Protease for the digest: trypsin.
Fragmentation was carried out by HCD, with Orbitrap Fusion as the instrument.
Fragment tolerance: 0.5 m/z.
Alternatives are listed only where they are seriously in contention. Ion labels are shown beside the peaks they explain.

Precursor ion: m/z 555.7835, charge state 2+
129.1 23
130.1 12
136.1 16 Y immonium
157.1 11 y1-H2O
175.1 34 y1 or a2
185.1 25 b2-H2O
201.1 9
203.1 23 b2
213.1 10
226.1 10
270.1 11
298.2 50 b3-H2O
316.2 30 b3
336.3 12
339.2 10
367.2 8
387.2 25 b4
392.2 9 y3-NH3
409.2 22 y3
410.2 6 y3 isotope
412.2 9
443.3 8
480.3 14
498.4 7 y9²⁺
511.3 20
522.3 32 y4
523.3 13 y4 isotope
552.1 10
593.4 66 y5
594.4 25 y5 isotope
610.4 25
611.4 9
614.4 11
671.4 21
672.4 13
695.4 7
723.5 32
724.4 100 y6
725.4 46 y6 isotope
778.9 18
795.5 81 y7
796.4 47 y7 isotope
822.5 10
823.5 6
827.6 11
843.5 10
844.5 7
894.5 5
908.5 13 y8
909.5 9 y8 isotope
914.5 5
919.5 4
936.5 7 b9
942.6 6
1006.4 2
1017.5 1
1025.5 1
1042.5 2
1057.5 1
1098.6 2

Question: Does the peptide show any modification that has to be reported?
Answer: Modifications to report: none.

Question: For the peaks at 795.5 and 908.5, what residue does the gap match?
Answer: Between the peaks lies a gap of 113.0, matching leucine or isoleucine (L/I), for which the residue mass is 113.1.

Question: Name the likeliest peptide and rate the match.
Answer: DSLAMALYAR 99%

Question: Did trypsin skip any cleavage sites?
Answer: None were missed.